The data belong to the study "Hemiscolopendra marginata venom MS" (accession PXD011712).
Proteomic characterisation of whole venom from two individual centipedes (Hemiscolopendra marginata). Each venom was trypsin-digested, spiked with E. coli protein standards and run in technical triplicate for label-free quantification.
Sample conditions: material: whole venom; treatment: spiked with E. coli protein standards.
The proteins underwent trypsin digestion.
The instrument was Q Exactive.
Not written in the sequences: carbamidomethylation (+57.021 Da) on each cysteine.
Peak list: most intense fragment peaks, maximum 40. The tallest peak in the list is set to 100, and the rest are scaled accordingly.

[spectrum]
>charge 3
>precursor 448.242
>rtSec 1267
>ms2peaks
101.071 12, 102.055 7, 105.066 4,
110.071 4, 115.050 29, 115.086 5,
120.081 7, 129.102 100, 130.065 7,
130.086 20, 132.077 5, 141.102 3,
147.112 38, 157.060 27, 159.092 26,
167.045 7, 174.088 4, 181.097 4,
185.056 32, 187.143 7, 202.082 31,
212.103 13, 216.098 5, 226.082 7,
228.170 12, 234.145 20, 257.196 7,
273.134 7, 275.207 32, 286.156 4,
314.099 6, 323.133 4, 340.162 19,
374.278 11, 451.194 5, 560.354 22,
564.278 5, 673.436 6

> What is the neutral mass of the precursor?
Neutral mass = 3 × (m/z − 1.00728) = 1341.704 Da.

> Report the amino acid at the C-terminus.
Lysine (K).

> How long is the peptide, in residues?
It has 11 residues.

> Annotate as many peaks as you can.
147.11 y1; 275.21 y2; 374.28 y3; 560.35 y4; 673.44 y5; 202.08 b2; 129.10 y1-H2O; 130.09 y1-NH3; 257.20 y2-H2O; 185.06 b2-NH3; 314.10 b3-NH3; 174.09 a2; 212.10 internal PN; 228.17 internal VK; 286.16 internal WV; 340.16 internal PNQ; 101.07 imm(Q); 102.06 imm(E); 159.09 imm(W)

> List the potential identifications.
- SNEPNQLWVKK, near certain, 99%

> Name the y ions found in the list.
y1, y2, y3, y4 and y5.

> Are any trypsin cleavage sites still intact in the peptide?
Yes, 1; the enzyme did not cut after K10.

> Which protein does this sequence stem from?
Venom protein (A0A646QFF7), residues 123 to 133.

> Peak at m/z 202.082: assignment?
The identity of the m/z 202.082 peak is b2: the first 2 residues (SN), charge 1+.